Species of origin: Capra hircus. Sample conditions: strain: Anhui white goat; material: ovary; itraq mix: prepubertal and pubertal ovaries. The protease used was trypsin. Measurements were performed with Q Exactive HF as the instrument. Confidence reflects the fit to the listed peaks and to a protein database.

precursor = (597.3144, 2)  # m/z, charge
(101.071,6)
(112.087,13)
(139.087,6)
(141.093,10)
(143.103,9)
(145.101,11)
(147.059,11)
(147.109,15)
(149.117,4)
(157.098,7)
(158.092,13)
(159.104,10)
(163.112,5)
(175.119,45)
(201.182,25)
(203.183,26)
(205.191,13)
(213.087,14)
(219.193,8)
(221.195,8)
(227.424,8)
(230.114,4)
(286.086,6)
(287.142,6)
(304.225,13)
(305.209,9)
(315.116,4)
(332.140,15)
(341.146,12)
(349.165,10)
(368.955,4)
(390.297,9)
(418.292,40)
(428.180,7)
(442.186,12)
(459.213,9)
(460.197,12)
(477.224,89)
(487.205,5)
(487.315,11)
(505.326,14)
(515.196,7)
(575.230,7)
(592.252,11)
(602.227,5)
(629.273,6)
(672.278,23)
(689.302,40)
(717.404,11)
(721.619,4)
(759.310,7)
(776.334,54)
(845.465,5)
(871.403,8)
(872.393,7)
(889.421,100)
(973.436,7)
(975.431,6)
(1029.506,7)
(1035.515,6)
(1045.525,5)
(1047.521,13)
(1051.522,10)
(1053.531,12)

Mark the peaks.
477.224,y3+
776.334,y6+
175.119,y1+
689.302,y5+
418.292,b1+
672.278,y5-NH3+
332.140,y2-NH3+
505.326,b2+
213.087,internal PD
158.092,y1-NH3+
112.087,imm R-NH3
341.146,internal PDQ
460.197,y3-NH3+
717.404,b4+
487.315,b2-H2O+
592.252,y4+
349.165,y2+
459.213,y3-H2O+
390.297,a1+
759.310,y6-NH3+
575.230,y4-NH3+
428.180,internal SPDQ
101.071,imm Q
845.465,b5+

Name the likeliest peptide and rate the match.
1. [iTRAQ8plex]-LSPDQC[Propionamide]R (0.90)

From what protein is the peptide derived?
acylaminoacyl-peptidase (A0A8C2SL01), residues 305 to 311 (shared; other genes: 1).

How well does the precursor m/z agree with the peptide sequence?
The mass error is -2.9 ppm, as the calculated m/z is 597.3161.

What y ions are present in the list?
y1, y2, y3, y4, y5 and y6.